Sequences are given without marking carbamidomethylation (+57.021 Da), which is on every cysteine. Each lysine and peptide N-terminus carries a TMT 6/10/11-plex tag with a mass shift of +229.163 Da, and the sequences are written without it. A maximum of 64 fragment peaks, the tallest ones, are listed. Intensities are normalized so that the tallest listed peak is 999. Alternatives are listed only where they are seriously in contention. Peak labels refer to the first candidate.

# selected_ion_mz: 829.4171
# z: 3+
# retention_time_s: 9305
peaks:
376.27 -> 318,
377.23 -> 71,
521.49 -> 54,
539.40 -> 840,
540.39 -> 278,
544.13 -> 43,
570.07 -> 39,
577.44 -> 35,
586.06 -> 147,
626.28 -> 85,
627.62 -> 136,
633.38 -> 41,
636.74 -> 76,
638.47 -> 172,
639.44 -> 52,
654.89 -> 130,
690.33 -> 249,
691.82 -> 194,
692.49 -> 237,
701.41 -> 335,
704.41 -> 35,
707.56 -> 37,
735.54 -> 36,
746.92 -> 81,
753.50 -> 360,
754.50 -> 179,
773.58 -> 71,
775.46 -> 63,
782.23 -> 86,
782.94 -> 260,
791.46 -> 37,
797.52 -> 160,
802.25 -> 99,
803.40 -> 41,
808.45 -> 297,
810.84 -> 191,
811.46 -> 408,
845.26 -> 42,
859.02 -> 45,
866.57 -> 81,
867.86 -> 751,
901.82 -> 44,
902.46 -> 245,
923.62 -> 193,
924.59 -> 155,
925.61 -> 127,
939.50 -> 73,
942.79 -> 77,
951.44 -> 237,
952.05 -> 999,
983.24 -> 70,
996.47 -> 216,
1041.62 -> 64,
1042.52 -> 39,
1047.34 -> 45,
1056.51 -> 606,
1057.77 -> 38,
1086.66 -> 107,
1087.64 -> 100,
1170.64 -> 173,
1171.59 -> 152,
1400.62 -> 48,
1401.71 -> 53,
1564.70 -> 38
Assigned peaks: {"376.27": "y1 +K", "539.40": "y2 +Y", "638.47": "y3 +V", "753.50": "y4 +S(fo)", "866.57": "y5 +L", "923.62": "y6 +G", "1086.66": "y7 +Y", "942.79": "y14^2+", "1041.62": "b7", "1170.64": "b8 +E", "586.06": "b8^2+", "1400.62": "b10 +TE", "782.23": "b11^2+ +Y", "810.84": "b12^2+ +G", "867.86": "b13^2+ +L", "735.54": "y4-18", "627.62": "b9-18^2+", "691.82": "b10-18^2+", "773.58": "b11-18^2+", "377.23": "y1 M+1", "540.39": "y2 M+1", "639.44": "y3 M+1", "754.50": "y4 M+1", "1042.52": "b7 M+1", "1171.59": "b8 M+1", "1401.71": "b10 M+1"}
What it could be:
- DEENNPLETEYGLS(fo)VYK (confidence 90%)
Chemical formula: C104[13C]8H170N22[15N]2O39 | Calculated monoisotopic mass: 2485.2266 Da | Error: +1.1 ppm | Matched intensity: 45% | Precursor neutral mass: 2485.229 Da

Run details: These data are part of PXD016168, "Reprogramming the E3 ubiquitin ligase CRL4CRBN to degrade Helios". Material from Homo sapiens was analysed. The sample: run type: fraction series; strain: Jurkat; material: cells; health: T-cell acute lymphoblastic leukemia cell line; time: 4 hours; tmt channels: vehicle (DMSO) x3, ALV1 1 µM, ALV2 1 µM; fraction: 24. The digestion used trypsin. The instrument was Orbitrap Fusion Lumos, and the fragmentation method was CID. Fragment masses are of low resolution, good to about 0.5 m/z.